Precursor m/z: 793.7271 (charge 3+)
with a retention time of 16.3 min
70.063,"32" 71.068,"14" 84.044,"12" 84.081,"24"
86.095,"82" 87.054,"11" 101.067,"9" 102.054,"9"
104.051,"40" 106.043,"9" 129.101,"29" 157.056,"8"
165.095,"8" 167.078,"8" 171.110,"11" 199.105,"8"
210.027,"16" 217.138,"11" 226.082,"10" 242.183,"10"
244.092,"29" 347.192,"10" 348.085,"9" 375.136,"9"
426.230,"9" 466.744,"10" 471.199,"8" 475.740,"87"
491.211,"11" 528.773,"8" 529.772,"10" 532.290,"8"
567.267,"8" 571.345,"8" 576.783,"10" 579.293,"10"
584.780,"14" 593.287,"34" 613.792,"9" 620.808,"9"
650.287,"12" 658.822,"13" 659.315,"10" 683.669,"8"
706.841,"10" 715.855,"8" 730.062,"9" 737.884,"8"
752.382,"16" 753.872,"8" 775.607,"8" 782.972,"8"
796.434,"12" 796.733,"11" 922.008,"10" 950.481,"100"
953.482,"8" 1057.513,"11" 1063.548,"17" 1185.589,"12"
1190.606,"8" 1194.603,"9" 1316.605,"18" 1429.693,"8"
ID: KLDTLQNENEMLPTYEIAEK [90%]
Measured neutral mass: 2378.159 Da
Matched peaks: 347.192 y3 | 752.382 y6 | 950.481 y8 | 475.740 y8²⁺ | 1063.548 y9 | 532.290 y9²⁺ | 1194.603 y10 | 242.183 b2 | 571.345 b5 | 528.773 b9²⁺ | 1185.589 b10 | 593.287 b10²⁺ | 1316.605 b11 | 658.822 b11²⁺ | 1429.693 b12 | 129.101 y1-H2O | 165.095 y3-H2O²⁺ | 466.744 y8-H2O²⁺ | 796.434 b7-NH3 | 584.780 b10-NH3²⁺ | 650.287 b11-NH3²⁺ | 706.841 b12-NH3²⁺ | 226.082 internal NE-H2O | 244.092 internal NE | 375.136 internal NEM | 491.211 internal PTYE | 70.063 immonium P | 84.044 immonium E-H2O | 84.081 immonium K-NH3 | 86.095 immonium L/I | 87.054 immonium N | 102.054 immonium E | 104.051 immonium M

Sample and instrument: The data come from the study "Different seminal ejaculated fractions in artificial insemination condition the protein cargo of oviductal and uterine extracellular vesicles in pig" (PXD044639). Organism of origin: Sus scrofa domesticus. Sample details: strain: Large White x Landrace crossbred sows; time: day 6 after onset of estrus or insemination; method: Agilent 6550 Q-TOF, reversed-phase C18, positive ESI, auto MS/MS. The protease here was trypsin. Peptide fragmentation: CID.